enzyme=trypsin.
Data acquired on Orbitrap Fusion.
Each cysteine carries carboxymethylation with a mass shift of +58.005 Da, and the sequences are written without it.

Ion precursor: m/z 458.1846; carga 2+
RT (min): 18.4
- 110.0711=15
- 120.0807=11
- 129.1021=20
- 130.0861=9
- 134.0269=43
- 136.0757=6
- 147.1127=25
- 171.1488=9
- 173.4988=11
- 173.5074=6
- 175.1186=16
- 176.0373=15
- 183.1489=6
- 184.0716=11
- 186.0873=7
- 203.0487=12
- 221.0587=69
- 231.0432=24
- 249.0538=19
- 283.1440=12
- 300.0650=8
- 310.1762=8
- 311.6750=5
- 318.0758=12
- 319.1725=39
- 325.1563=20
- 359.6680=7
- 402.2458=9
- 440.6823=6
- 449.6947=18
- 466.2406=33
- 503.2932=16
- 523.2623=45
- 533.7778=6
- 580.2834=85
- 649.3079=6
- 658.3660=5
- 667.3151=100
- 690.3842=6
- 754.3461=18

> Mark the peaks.
| m/z | ion |
|---|---|
| 175.1186 | y1+ |
| 319.1725 | y3+ |
| 466.2406 | y4+ |
| 523.2623 | y5+ |
| 580.2834 | y6+ |
| 667.3151 | y7+ |
| 754.3461 | y8+ |
| 249.0538 | b2+ |
| 649.3079 | y7-H2O+ |
| 325.1563 | y7-H2O++ |
| 231.0432 | b2-H2O+ |
| 318.0758 | b3-H2O+ |
| 134.0269 | a1+ |
| 221.0587 | a2+ |
| 120.0807 | Imm-F |

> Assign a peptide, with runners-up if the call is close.
CSSGGFGSR
Assignment confidence: 0.99

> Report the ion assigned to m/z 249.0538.
The peak at m/z 249.0538 is b2+: the first 2 residues (CS), charge 1+.

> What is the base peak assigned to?
Ion: y7+. m/z: 667.3151. Corresponds to the last 7 residues (SGGFGSR), charge 1+.